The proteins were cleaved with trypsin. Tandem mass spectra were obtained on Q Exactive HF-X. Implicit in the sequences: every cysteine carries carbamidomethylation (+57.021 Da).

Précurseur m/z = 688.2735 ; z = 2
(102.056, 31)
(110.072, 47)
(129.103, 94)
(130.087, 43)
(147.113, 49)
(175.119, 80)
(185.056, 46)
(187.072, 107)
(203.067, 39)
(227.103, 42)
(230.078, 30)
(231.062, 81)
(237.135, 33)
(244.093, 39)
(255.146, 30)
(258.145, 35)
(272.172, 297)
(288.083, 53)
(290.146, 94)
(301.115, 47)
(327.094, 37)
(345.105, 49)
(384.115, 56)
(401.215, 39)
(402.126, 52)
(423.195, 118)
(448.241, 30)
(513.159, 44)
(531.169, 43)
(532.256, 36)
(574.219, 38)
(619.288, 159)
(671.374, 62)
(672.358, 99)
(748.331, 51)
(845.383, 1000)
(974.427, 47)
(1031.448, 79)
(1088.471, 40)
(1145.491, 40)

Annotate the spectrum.
175.12 = y1 +R; 272.17 = y2 +P; 401.22 = y3 +E; 532.26 = y4 +M; 619.29 = y5 +S; 748.33 = y6 +E; 845.38 = y7 +P; 423.20 = y7^2; 974.43 = y8 +E; 1031.45 = y9 +G; 1088.47 = y10 +G; 1145.49 = y11 +G; 231.06 = b2 +DD; 288.08 = b3 +G; 345.11 = b4 +G; 402.13 = b5 +G; 531.17 = b6 +E; 255.15 = y2-NH3; 327.09 = b4-H2O; 384.12 = b5-H2O; 513.16 = b6-H2O; 203.07 = a2; 187.07 = internal GE; 227.10 = internal EP; 230.08 = internal DGG; 244.09 = internal GGE; 301.12 = internal GGGE; 574.22 = internal PESME; 102.06 = E immonium

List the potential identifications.
DDGGGEPESMEPR
Assignment confidence: 99%
Competing matches: none